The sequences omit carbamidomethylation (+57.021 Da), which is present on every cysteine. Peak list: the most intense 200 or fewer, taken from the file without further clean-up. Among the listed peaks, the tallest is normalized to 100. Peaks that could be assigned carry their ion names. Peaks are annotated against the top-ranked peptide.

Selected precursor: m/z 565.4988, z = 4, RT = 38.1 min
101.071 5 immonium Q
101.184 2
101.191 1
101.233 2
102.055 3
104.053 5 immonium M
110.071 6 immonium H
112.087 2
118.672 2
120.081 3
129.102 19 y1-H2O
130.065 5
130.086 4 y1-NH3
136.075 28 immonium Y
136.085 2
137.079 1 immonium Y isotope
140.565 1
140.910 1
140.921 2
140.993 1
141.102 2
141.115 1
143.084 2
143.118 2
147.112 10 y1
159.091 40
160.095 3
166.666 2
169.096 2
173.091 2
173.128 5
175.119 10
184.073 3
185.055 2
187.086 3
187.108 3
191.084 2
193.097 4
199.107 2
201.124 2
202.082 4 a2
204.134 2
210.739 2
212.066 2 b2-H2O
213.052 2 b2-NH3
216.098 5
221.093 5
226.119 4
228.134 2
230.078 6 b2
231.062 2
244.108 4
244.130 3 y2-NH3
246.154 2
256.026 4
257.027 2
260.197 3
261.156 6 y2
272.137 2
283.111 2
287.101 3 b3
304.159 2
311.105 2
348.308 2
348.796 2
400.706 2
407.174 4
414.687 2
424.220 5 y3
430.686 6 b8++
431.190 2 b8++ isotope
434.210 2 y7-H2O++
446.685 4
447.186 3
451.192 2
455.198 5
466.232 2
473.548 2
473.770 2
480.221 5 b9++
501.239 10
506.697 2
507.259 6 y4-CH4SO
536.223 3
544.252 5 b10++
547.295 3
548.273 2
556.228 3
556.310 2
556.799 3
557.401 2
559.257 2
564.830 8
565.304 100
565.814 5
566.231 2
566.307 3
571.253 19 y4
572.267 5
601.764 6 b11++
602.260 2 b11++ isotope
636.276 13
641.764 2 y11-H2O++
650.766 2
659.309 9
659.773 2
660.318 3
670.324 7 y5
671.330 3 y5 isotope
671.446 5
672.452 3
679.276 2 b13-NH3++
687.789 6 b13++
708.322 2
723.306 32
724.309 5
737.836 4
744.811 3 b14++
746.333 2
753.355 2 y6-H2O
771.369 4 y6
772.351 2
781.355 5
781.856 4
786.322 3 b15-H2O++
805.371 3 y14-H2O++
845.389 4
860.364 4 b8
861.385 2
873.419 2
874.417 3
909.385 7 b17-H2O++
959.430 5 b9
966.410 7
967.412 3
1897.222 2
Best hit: NDGAHHIDVQDDGNTVM[Oxidation]YNK - 99%
Mass error: +0.1 ppm
Explained intensity: 31%
Backbone bonds with an ion: 13 of 19
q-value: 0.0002
Order taken from the database: N1-D2, A4-D8, D12-G13

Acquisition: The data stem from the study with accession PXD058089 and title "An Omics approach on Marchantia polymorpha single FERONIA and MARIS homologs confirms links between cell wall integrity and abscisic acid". The sample derives from Marchantia polymorpha. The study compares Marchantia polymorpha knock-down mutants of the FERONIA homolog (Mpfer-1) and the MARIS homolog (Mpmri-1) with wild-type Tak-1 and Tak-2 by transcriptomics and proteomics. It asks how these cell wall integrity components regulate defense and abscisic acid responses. Proteins were subjected to digestion with trypsin. Precursors were fragmented using HCD; instrument: Q Exactive Plus.